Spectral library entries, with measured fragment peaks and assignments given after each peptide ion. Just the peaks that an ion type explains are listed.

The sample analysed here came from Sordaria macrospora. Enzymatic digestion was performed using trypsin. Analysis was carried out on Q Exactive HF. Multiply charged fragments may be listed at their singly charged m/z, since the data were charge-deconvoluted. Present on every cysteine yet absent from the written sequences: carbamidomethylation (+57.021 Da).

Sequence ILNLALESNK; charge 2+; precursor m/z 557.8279
86.10 : 100 <Imm-L/I>, 199.18 : 59 <a2>, 227.18 : 38 <b2>, 888.48 : 31 <y8>, 661.35 : 22 <y6>, 129.10 : 19 <y1-H2O>, 147.11 : 18 <y1>, 341.22 : 16 <b3>, 228.13 : 15 <LN internal>, 590.31 : 10 <y5>
348.19 : 10 <y3>, 1001.56 : 9 <y9>, 477.23 : 9 <y4>, 84.08 : 8 <Imm-K-NH3>, 774.43 : 8 <y7>, 200.14 : 7 <LN-CO internal>, 157.13 : 7 <LA-CO internal>, 130.09 : 7 <y1-NH3>, 185.13 : 7 <LA internal>, 299.17 : 6 <NLA internal>
871.44 : 6 <y8-NH3>, 261.16 : 5 <y2>, 84.05 : 3 <Imm-E-H2O>, 412.25 : 3 <LNLA internal>, 298.21 : 3 <LAL internal>
Assignment confidence: 99%

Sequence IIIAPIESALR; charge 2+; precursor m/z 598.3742
785.45 : 100 <y7>, 969.57 : 55 <y9>, 227.18 : 48 <b2>, 199.18 : 48 <a2>, 86.10 : 46 <Imm-L/I>, 856.49 : 37 <y8>, 340.26 : 14 <b3>, 575.32 : 10 <y5>, 175.12 : 9 <y1>, 446.27 : 7 <y4>
183.15 : 6 <PI-CO internal>, 298.21 : 6 <IIA internal>, 688.40 : 4 <y6>, 157.13 : 4 <IA-CO internal>, 211.14 : 3 <PI internal>, 185.13 : 3 <IA internal>, 411.30 : 3 <b4>, 768.43 : 2 <y7-NH3>, 1082.65 : 2 <y10>, 84.05 : 2 <Imm-E-H2O>
340.19 : 2 <PIE internal>
Assignment confidence: 99%

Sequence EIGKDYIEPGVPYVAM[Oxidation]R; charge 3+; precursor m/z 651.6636
752.38 : 100 <y6>, 688.38 : 62 <y6-CH4SO>, 155.08 : 17 <PG internal>, 655.32 : 14 <y5>, 492.26 : 13 <y4>, 1102.54 : 12 <b10>, 233.13 : 11 <PY-CO internal>, 251.10 : 10 <DY-CO internal>, 591.33 : 10 <y5-CH4SO>, 215.14 : 9 <a2>
948.47 : 9 <b8>, 136.08 : 9 <Imm-Y>, 941.52 : 8 <y9-CH4SO>, 261.12 : 8 <PY internal>, 706.34 : 7 <b6>, 254.15 : 7 <PGV internal>, 428.26 : 7 <y4-CH4SO>, 930.46 : 7 <b8-H2O>, 1201.61 : 6 <b11>, 1005.51 : 5 <y9>
175.12 : 5 <y1>, 143.12 : 5 <IG-CO internal>, 801.41 : 5 <b7-H2O>, 819.42 : 4 <b7>, 279.10 : 4 <DY internal>, 393.19 : 4 <y3>, 1084.53 : 4 <b10-H2O>, 525.27 : 4 <b5-H2O>, 186.13 : 3 <GK internal>, 345.16 : 3 <b6-NH3++>
197.13 : 2 <VP internal>, 503.25 : 2 <YIEP internal>, 171.11 : 2 <IG internal>
Assignment confidence: 99%

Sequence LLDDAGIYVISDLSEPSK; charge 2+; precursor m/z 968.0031
1237.63 : 100 <y11>, 1407.74 : 43 <y13>, 331.20 : 42 <y3>, 975.50 : 39 <y9>, 1074.57 : 38 <y10>, 862.42 : 37 <y8>, 585.29 : 21 <b6>, 199.18 : 20 <a2>, 1708.83 : 19 <y16>, 1350.72 : 14 <y12>
660.36 : 14 <y6>, 547.27 : 12 <y5>, 359.12 : 11 <DDAG internal>, 302.10 : 11 <DDA internal>, 415.18 : 11 <LDDA internal>, 227.18 : 11 <b2>, 775.39 : 10 <y7>, 457.23 : 10 <b4>, 357.18 : 10 <DAGI internal>, 1478.78 : 9 <y14>
342.20 : 8 <b3>, 567.28 : 8 <b6-H2O>, 670.38 : 7 <a7>, 344.14 : 7 <LDD internal>, 557.30 : 7 <a6>, 698.37 : 7 <b7>, 1593.79 : 6 <y15>, 244.09 : 6 <DAG internal>, 442.23 : 5 <y4-H2O>, 460.24 : 5 <y4>
234.15 : 5 <y2>, 500.27 : 5 <a5>, 861.44 : 4 <b8>, 242.15 : 4 <AGI internal>, 147.11 : 4 <y1>, 528.27 : 4 <b5>, 433.25 : 3 <GIYV internal>, 960.51 : 3 <b9>, 313.19 : 3 <y3-H2O>, 680.36 : 3 <b7-H2O>
231.06 : 3 <DD internal>
Assignment confidence: 99%

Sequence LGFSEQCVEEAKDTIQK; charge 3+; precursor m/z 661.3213
1664.78 : 100 <y14>, 1868.87 : 77 <y16>, 1431.69 : 45 <y12-NH3>, 1061.55 : 39 <y9>, 1448.70 : 29 <y12>, 1577.75 : 29 <y13>, 1811.85 : 25 <y15>, 1320.65 : 24 <y11>, 1160.62 : 19 <y10>, 803.46 : 19 <y7>
258.14 : 17 <y2-NH3>, 1559.74 : 16 <y13-H2O>, 275.17 : 15 <y2>, 932.51 : 15 <y8>, 147.11 : 14 <y1>, 604.33 : 14 <y5>, 171.11 : 14 <b2>, 292.13 : 13 <GFS internal>, 489.31 : 13 <y4>, 345.14 : 12 <SEQ internal>
177.10 : 11 <GF-CO internal>, 1646.76 : 11 <y14-H2O>, 1043.53 : 11 <y9-H2O>, 257.16 : 10 <y2-H2O>, 1851.84 : 8 <y16-NH3>, 1303.62 : 8 <y11-NH3>, 235.11 : 8 <FS internal>, 143.12 : 7 <a2>, 217.08 : 7 <SE internal>, 205.10 : 7 <GF internal>
207.11 : 6 <FS-CO internal>, 189.09 : 5 <SE-CO internal>, 505.17 : 5 <SEQC internal>, 199.07 : 5 <SE-H2O internal>, 580.81 : 4 <y10++>, 229.12 : 4 <VE internal>, 388.26 : 4 <y3>, 274.12 : 4 <GFS-H2O internal>
Assignment confidence: 99%